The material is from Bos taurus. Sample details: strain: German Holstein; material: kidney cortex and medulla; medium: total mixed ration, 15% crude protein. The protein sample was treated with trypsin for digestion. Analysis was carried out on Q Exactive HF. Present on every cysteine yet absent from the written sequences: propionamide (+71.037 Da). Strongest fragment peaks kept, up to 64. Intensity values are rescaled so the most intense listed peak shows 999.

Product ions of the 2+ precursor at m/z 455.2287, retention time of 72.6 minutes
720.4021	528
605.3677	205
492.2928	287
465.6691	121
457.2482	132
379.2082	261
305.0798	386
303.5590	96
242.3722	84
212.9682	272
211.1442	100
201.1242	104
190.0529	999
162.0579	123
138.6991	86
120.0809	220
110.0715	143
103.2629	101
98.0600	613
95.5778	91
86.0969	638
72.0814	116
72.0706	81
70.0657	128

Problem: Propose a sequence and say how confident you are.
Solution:
1. [Acetyl]-M[Oxidation]DLLFGR	99%

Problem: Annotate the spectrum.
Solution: 379.2082 (y3); 492.2928 (y4); 720.4021 (y6); 190.0529 (b1); 305.0798 (b2); 162.0579 (a1); 86.0969 (imm L/I); 120.0809 (imm F)